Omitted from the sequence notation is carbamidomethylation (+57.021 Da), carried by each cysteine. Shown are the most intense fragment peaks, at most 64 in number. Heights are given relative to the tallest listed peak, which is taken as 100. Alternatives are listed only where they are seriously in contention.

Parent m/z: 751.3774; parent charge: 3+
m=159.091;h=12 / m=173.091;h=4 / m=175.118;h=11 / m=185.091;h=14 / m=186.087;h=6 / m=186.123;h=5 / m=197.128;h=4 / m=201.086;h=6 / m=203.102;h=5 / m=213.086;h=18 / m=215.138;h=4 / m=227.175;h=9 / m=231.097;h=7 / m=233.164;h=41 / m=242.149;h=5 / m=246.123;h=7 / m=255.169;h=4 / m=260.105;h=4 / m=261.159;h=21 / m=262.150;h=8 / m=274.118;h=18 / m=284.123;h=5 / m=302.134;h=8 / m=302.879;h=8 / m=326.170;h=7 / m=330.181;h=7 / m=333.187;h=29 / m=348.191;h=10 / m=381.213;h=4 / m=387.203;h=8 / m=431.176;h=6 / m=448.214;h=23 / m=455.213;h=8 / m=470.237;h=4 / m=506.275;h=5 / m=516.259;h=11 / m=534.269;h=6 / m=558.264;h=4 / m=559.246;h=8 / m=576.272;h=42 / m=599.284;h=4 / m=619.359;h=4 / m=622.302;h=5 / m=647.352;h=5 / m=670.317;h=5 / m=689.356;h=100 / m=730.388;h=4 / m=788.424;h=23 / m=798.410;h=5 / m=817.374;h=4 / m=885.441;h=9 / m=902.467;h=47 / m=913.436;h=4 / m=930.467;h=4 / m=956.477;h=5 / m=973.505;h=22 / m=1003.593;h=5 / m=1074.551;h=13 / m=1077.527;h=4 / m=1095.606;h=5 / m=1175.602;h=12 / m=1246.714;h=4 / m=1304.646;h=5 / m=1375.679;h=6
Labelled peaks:
y1	175.118
y2	262.150
y3	333.187
y4	448.214
y5	576.272
y6	689.356
y7	788.424
y8	902.467
y9	973.505
y10	1074.551
y11	1175.602
y12	1304.646
y13	1375.679
b2	261.159
b3	348.191
b4	534.269
b5	647.352
b9	1077.527
y5-H2O	558.264
y5-NH3	559.246
y8-NH3	885.441
y9-NH3	956.477
b3-H2O	330.181
b4-H2O	516.259
b6-H2O	730.388
b8-H2O	930.467
a2	233.164
a4	506.275
a5	619.359
internal TA	173.091
internal TT-H2O	185.091
internal AN	186.087
internal IT-H2O	197.128
internal EA	201.086
internal TT	203.102
internal TE-H2O	213.086
internal IT	215.138
internal TE	231.097
internal LQ	242.149
internal SW-CO	246.123
internal SW	274.118
internal TEA-H2O	284.123
internal TEA	302.134
internal LSW	387.203
internal TEAE	431.176
immonium W	159.091
Best match: FLSWITEAETTANVLQDASR
Confidence: 0.99
Modified residues: none
Calculated mass: 2251.1121 Da
Mass error: -0.8 ppm
Protein: Dystrophin (Dmd, P11531)
Organism: Mus musculus
Residues whose order the peaks leave open: F1-L2, T6-E7

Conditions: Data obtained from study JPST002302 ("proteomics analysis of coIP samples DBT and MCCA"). The biological material was derived from Mus musculus. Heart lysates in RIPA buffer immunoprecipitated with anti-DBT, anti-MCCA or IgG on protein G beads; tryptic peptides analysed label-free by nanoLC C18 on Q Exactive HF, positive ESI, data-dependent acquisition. Conditions of this sample: genotype: wild type; treatment: anti-MCCA antibody pull-down. Peptides were generated by digestion with trypsin. Fragmentation technique: HCD.